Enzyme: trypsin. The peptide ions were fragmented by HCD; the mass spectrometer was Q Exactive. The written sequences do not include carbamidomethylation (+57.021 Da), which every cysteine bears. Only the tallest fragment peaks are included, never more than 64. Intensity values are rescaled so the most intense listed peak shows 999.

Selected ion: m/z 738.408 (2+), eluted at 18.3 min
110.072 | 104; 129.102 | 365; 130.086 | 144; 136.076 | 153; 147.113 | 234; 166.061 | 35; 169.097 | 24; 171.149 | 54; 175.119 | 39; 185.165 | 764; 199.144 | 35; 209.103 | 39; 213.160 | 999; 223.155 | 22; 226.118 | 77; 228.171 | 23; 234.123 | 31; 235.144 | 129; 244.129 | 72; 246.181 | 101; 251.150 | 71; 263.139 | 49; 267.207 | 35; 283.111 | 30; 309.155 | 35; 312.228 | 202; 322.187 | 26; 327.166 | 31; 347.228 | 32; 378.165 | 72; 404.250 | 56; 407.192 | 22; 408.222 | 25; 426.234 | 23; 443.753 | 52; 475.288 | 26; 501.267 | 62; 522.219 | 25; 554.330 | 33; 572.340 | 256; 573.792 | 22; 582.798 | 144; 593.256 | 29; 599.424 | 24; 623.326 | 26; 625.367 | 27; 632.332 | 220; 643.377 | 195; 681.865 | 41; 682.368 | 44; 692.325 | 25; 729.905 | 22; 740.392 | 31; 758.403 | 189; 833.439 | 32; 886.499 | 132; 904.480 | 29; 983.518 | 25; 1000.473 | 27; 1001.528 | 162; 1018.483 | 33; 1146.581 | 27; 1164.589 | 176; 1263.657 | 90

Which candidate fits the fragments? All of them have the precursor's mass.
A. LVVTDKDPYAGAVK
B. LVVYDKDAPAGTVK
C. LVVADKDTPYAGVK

B = LVVYDKDAPAGTVK. How many b and y ions match? 9 for A, 21 for B and 9 for C.

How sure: confident, 99%
Fragment annotation: 129.10 = y1-18; 130.09 = y1-17; 136.08 = imm Y; 147.11 = y1; 169.10 = internal-AP; 171.15 = internal-VV-28; 185.17 = a2; 199.14 = internal-VV; 213.16 = b2; 226.12 = internal-PAG; 228.17 = y2-18; 235.14 = internal-VY-28; 244.13 = internal-DK; 246.18 = y2; 263.14 = internal-VY; 312.23 = b3; 327.17 = internal-PAGT; 347.23 = y3; 378.17 = internal-VYD; 404.25 = y4; 407.19 = internal-YDK; 408.22 = b7-18^2+; 426.23 = internal-PAGTV; 443.75 = y9^2+; 475.29 = b4; 501.27 = b9^2+; 522.22 = internal-YDKD; 554.33 = y6-18; 572.34 = y6; 573.79 = y11-18^2+; 582.80 = y11^2+; 623.33 = y12-18^2+; 625.37 = y7-18; 632.33 = y12^2+; 643.38 = y7; 681.87 = y13^2+; 682.37 = y13^2+ isotope; 740.39 = y8-18; 758.40 = y8; 833.44 = b7; 886.50 = y9; 904.48 = b8; 983.52 = b9-18; 1001.53 = b9; 1146.58 = y11-18; 1164.59 = y11; 1263.66 = y12